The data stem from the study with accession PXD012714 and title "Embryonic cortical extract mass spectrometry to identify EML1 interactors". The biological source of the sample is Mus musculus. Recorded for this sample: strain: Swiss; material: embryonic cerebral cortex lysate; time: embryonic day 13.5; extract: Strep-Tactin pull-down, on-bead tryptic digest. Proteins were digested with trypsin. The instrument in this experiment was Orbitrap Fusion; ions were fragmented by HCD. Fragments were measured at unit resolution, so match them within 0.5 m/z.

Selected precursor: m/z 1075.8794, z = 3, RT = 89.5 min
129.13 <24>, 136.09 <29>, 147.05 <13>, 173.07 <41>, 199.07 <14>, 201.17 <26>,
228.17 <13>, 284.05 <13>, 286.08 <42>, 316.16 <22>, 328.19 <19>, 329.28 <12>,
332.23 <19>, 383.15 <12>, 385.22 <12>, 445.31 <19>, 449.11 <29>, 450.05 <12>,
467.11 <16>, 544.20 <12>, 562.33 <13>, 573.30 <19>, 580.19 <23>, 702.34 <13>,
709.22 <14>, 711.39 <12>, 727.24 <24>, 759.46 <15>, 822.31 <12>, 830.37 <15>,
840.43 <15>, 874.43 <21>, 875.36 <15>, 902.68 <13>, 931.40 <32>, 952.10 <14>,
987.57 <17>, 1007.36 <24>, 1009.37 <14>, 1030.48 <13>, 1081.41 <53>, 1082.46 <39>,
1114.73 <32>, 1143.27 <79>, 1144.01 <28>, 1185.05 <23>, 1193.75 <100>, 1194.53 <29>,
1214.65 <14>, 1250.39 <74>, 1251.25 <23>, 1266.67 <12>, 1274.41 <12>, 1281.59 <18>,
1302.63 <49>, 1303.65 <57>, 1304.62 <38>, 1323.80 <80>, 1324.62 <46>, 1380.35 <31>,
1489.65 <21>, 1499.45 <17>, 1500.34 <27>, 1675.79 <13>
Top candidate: DTSYLFITGPEVVKSVTNEDVTQEQLGGAK
ID confidence: near certain, 99%
Other candidates: none
Formula: C141H225N35O51; Cleavages seen: 19 of 29; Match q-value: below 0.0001; Protein's organism: Mus musculus; Observed mass: 3224.616 Da
Ions assigned:
129.13 <24> [?], 136.09 <29> [imm(Y)], 147.05 <13> [y1], 173.07 <41> [?], 199.07 <14> [b2-H2O], 201.17 <26> [?],
228.17 <13> [?], 284.05 <13> [?], 286.08 <42> [b3-H2O], 316.16 <22> [?], 328.19 <19> [?], 329.28 <12> [?],
332.23 <19> [y4], 383.15 <12> [?], 385.22 <12> [?], 445.31 <19> [y5], 449.11 <29> [b4-H2O], 450.05 <12> [b4-H2O iso1],
467.11 <16> [b4], 544.20 <12> [?], 562.33 <13> [b5-H2O], 573.30 <19> [y6], 580.19 <23> [b5], 702.34 <13> [y7],
709.22 <14> [b6-H2O], 711.39 <12> [?], 727.24 <24> [b6], 759.46 <15> [?], 822.31 <12> [b7-H2O], 830.37 <15> [y8],
840.43 <15> [b7], 874.43 <21> [?], 875.36 <15> [?], 902.68 <13> [y17^2], 931.40 <32> [y9], 952.10 <14> [y18^2],
987.57 <17> [?], 1007.36 <24> [?], 1009.37 <14> [?], 1030.48 <13> [y10], 1081.41 <53> [?], 1082.46 <39> [?],
1114.73 <32> [y21^2], 1143.27 <79> [y22^2], 1144.01 <28> [?], 1185.05 <23> [?], 1193.75 <100> [y23^2], 1194.53 <29> [?],
1214.65 <14> [?], 1250.39 <74> [y24^2], 1251.25 <23> [?], 1266.67 <12> [?], 1274.41 <12> [y12], 1281.59 <18> [?],
1302.63 <49> [?], 1303.65 <57> [?], 1304.62 <38> [?], 1323.80 <80> [y25^2], 1324.62 <46> [?], 1380.35 <31> [y26^2],
1489.65 <21> [y14], 1499.45 <17> [?], 1500.34 <27> [?], 1675.79 <13> [y16]